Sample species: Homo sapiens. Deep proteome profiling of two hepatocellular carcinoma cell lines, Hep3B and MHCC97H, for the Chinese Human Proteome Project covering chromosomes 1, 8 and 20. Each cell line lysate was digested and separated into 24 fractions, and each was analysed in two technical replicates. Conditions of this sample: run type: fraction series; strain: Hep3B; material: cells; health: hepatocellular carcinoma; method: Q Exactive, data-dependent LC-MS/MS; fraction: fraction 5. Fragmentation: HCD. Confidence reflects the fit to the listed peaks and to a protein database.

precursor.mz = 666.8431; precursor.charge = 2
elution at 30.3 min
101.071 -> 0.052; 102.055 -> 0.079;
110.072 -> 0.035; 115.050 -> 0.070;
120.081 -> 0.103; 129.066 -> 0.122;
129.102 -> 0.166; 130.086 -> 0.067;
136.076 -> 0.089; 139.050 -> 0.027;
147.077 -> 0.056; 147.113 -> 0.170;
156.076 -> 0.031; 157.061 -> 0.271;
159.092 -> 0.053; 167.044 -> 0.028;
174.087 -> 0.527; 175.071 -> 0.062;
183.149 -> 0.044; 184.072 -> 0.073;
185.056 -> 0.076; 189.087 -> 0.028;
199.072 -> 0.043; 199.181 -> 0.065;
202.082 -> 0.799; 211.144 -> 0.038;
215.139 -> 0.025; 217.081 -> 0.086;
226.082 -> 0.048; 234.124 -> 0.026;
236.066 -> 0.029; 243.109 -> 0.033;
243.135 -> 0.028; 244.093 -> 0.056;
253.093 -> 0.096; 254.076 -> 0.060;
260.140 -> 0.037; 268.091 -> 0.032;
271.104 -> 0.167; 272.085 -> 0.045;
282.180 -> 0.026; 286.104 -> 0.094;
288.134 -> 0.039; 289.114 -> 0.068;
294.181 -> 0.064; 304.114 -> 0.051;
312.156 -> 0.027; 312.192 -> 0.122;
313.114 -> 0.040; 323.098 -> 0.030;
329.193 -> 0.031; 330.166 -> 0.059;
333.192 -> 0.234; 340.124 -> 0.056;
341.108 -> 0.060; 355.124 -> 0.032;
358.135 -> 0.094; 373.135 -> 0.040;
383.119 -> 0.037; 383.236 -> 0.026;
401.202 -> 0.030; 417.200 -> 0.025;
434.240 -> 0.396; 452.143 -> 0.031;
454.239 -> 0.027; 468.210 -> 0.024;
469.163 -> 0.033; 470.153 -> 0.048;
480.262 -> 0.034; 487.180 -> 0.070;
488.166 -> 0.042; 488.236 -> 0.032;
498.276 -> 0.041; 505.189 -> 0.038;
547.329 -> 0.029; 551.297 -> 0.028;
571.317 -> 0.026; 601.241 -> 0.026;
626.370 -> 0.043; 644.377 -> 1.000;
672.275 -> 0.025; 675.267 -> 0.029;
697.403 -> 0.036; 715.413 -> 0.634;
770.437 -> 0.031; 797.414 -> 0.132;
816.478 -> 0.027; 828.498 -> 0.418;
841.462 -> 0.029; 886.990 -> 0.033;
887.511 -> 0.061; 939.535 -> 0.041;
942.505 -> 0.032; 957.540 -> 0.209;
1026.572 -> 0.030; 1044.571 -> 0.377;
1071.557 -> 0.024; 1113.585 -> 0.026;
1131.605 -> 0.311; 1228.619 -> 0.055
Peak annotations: 147.113 y1 +K; 333.192 y2 +W; 434.240 y3 +T; 547.329 y4 +I; 644.377 y5 +P; 715.413 y6 +A; 828.498 y7 +L; 957.540 y8 +E; 1044.571 y9 +S; 1131.605 y10 +S; 202.082 b2 +NS; 289.114 b3 +S; 505.189 b5 +SE; 129.102 y1-18; 130.086 y1-17; 626.370 y5-18; 697.403 y6-18; 939.535 y8-18; 1026.572 y9-18; 1113.585 y10-18; 184.072 b2-18; 185.056 b2-17; 271.104 b3-18; 272.085 b3-17; 358.135 b4-18; 487.180 b5-18; 488.166 b5-17; 601.241 b6-17; 174.087 a2; 147.077 internal-SS-28; 157.061 internal-SS-18; 175.071 internal-SS; 183.149 internal-PI-28; 189.087 internal-SE-28; 199.072 internal-SE-18; 211.144 internal-PI; 215.139 internal-IT; 217.081 internal-SE; 243.135 internal-EL; 260.140 internal-TW-28; 282.180 internal-LAP; 286.104 internal-SSE-18; 288.134 internal-TW; 294.181 internal-PIT-18; 304.114 internal-SSE; 312.156 internal-SEL-18; 312.192 internal-PIT; 330.166 internal-SEL; 401.202 internal-SELA; 417.200 internal-SSEL; 102.055 imm(E); 159.092 imm(W)
Sequences that fit:
#1 NSSSELAPITWK (confident, 99%)
Chemical formula: C59H93N15O20; Protein match: Glycine dehydrogenase (decarboxylating), mitochondrial (GLDC, P23378); Residues: 563-574; Order not shown by the fragments: N1-S2